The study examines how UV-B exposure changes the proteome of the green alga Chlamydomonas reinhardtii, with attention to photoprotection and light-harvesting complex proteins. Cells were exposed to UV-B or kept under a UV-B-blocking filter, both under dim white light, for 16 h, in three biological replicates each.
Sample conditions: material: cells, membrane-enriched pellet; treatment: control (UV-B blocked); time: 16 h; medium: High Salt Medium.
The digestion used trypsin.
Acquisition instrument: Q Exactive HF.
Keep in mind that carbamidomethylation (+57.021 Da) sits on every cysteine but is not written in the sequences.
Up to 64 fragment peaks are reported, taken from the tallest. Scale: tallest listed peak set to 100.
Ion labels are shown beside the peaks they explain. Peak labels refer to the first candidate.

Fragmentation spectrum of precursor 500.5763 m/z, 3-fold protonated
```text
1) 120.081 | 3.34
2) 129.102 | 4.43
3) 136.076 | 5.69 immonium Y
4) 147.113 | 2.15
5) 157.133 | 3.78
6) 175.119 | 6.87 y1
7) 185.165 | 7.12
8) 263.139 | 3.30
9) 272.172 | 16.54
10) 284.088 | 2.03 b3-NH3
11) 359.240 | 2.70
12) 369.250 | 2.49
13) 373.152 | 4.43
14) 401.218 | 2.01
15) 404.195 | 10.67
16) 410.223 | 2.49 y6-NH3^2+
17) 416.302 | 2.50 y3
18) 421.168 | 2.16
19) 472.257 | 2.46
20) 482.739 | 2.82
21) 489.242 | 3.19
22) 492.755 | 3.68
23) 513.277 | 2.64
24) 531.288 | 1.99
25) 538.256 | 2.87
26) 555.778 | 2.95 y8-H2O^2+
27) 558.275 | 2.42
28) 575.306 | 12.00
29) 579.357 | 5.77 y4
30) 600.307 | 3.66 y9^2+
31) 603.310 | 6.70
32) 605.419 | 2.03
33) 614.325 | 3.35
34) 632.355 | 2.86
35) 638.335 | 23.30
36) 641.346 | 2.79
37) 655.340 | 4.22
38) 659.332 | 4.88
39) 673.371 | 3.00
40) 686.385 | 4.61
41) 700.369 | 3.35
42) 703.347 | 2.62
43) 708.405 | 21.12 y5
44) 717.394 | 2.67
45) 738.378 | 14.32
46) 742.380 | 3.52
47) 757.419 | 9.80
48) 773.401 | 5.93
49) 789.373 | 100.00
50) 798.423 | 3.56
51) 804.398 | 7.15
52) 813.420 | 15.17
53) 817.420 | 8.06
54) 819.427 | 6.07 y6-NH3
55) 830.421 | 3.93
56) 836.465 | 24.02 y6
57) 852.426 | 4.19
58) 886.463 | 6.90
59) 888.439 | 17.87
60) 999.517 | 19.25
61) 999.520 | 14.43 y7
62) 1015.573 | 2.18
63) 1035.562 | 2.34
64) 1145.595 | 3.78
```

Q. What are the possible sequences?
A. {"ANDAEYQEYIKR": 0.99}
Likely also present: LVGEEDLAR (2+, m/z 501.27): y3 359.240, y5 603.310, y7 789.373, y8 888.439